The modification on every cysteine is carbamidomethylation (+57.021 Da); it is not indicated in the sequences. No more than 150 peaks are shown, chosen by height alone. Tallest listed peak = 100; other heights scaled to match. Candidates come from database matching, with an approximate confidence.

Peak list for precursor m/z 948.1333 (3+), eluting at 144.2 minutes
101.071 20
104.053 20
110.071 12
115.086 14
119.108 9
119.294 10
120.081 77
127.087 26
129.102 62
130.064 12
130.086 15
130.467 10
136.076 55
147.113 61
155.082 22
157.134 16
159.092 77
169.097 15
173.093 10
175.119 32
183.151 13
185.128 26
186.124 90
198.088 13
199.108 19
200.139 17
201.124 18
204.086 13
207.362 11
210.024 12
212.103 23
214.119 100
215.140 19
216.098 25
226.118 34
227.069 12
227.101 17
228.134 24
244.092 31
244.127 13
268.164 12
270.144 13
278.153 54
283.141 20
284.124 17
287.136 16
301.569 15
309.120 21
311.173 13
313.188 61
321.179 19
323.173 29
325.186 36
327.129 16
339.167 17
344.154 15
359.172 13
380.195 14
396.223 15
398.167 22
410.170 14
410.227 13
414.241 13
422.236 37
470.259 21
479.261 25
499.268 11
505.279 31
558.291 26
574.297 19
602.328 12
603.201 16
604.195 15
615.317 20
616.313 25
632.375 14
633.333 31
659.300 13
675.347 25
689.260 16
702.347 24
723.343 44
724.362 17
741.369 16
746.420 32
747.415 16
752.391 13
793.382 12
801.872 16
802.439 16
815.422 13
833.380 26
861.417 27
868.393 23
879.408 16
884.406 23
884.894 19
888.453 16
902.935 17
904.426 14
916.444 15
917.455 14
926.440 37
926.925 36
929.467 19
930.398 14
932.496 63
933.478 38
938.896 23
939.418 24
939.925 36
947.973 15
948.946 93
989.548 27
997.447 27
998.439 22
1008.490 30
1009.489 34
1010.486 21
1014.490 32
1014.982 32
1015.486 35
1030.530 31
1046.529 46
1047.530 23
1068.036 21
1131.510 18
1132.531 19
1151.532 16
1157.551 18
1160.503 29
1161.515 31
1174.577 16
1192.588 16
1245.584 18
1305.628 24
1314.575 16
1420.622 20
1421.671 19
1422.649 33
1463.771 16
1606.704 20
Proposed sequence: NVVTGSSLGPPQVWDMQNGELQNIMK
Assignment confidence: firm
Modified residues: none
Molecular formula: C122H196N34O40S2
Theoretical neutral mass: 2841.3789 Da
Backbone bonds with an ion: 15 of 25
Order not shown by the fragments: N1-V2, G5-S6, S7-G9, P10-V13, W14-D15, G19-E20, N23-I24
Annotation:
y1	147.113
y2	278.153
y4	505.279
y5	633.333
y6	746.420
y8	932.496
y9	1046.529
y10	1174.577
y11	1305.628
y13	1606.704
y17²⁺	1014.490
b2	214.119
b3	313.188
b4	414.241
b6	558.291
b9	815.422
y1-H2O	129.102
y1-NH3	130.086
y5-NH3	616.313
y10-NH3	1157.551
b4-H2O	396.223
b8-NH3	741.369
a2	186.124
int(LGP)	268.164
int(PPQ)	323.173
int(PQV)	325.186
int(NIM)	359.172
int(GPPQ)	380.195
int(PPQVWD)	723.343
imm. Q	101.071
imm. M	104.053
imm. W	159.092
y9+i	1047.530

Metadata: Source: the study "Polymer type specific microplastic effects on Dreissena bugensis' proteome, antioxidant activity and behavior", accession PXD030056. Sample source (organism): Dreissena rostriformis bugensis. Experimental condition: material: digestive gland. Enzyme: trypsin. Acquisition instrument: Q Exactive HF-X.